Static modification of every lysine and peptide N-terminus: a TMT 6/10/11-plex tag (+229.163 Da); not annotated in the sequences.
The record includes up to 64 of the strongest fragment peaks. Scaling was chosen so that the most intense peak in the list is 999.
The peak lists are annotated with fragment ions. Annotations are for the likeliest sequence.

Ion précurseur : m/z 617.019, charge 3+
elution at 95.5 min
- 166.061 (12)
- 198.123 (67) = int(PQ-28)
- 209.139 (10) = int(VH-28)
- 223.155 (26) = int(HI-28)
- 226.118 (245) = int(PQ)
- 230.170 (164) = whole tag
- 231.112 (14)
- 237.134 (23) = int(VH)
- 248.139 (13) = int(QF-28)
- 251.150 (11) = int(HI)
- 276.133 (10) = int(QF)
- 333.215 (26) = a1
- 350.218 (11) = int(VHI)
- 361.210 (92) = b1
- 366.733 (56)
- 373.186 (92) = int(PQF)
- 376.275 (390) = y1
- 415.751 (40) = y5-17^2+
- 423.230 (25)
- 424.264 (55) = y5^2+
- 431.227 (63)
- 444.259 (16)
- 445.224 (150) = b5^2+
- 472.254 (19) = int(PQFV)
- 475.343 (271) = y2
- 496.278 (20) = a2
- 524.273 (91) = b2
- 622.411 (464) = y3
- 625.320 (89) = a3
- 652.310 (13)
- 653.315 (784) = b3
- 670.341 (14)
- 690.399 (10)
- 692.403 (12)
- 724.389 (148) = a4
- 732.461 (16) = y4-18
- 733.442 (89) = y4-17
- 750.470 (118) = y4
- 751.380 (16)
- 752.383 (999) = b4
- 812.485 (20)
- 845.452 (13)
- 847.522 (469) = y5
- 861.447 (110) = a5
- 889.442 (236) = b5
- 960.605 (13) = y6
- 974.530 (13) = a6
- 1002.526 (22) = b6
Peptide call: MYEVHIPQFVK
ID confidence: 99%
Other candidates: nothing close
PTMs: only the fixed ones
Molecular formula: C82[13C]8H139N17[15N]2O20S
Monoisotopic mass: 1848.0374 Da
Cleavages seen: 10 of 10
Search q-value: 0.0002
Order taken from the database: none

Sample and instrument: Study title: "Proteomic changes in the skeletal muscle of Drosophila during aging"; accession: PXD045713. Species: Drosophila melanogaster. Sample conditions: run type: fraction series; strain: w1118; material: thorax (skeletal muscle), male; mixed conditions: age 1 week and 8 weeks; fraction: 5. The peptides come from proteins digested with trypsin. Spectra were acquired by HCD fragmentation; the instrument was Orbitrap Fusion.